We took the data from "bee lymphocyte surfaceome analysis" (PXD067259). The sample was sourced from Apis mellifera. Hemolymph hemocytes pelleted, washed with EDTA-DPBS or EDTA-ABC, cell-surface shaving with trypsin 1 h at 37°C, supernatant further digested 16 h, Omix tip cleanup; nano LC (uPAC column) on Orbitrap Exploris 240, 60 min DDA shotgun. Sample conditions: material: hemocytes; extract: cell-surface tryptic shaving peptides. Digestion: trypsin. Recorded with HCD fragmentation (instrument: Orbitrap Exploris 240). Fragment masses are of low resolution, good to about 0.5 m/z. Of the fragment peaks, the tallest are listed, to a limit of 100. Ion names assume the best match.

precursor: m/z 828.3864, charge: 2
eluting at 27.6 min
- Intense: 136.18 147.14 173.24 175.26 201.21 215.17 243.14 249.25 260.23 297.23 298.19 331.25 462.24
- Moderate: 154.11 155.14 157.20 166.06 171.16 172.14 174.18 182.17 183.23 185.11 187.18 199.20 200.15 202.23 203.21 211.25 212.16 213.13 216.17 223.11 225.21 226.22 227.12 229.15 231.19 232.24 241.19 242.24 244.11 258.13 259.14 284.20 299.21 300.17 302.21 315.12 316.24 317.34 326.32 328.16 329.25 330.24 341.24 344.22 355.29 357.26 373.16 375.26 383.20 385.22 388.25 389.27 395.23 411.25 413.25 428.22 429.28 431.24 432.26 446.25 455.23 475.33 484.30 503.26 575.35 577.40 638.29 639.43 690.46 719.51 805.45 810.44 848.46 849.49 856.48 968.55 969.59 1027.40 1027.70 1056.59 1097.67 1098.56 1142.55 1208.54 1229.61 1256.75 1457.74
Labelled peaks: 136.18 imm(Y); 147.14 y1; 215.17 a2; 225.21 b2-H2O; 243.14 b2; 260.23 y2; 344.22 b3; 357.26 y3-H2O; 375.26 y3; 413.25 b4-H2O; 431.24 b4; 462.24 y4; 575.35 y5; 690.46 y6; 805.45 y7; 968.55 y8; 1097.67 y9; 1098.56 y9 isotope; 1208.54 y10-NH3
Candidates: {"LETSQEYDDLSDLK": "99%"}
Formula: C70H110N16O30
Calculated mass: 1654.7574 Da
Bond coverage: 12 of 13
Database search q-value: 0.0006
Species: Apis mellifera